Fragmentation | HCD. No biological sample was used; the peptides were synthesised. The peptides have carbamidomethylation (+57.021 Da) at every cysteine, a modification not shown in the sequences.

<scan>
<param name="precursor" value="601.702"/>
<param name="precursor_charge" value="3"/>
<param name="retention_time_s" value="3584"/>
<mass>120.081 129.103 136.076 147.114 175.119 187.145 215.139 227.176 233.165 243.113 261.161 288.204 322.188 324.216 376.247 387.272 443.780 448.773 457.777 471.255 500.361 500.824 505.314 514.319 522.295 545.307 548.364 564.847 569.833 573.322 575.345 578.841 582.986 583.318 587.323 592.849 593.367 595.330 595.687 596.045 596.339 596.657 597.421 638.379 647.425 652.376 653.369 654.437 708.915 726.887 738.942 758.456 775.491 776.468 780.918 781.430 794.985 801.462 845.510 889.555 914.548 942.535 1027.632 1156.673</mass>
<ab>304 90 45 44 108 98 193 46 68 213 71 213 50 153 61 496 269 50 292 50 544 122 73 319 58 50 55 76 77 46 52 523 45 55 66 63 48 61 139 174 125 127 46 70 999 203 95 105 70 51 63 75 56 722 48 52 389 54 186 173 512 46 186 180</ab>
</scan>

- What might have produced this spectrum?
  LTLRLGPYLEFLVLR
Estimated confidence: high, 99%

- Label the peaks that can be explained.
  immonium F (120.081) | immonium Y (136.076) | y1 (175.119) | a2 (187.145) | b2 (215.139) | internal FL-CO (233.165) | internal FL (261.161) | y2 (288.204) | y5²⁺ (324.216) | b7²⁺ (376.247) | y3 (387.272) | b8-H2O²⁺ (448.773) | b8²⁺ (457.777) | y4 (500.361) | b9-H2O²⁺ (505.314) | b9²⁺ (514.319) | b10-H2O²⁺ (569.833) | b10²⁺ (578.841) | y10-NH3²⁺ (595.330) | y5 (647.425) | b11²⁺ (652.376) | b6 (654.437) | b12²⁺ (708.915) | b13²⁺ (758.456) | y6 (776.468) | y13²⁺ (794.985) | y14²⁺ (845.510) | y7 (889.555) | b8 (914.548) | b9 (1027.632) | b10 (1156.673)

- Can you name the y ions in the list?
  y1, y2, y3, y4, y5, y6, y7, y13 and y14.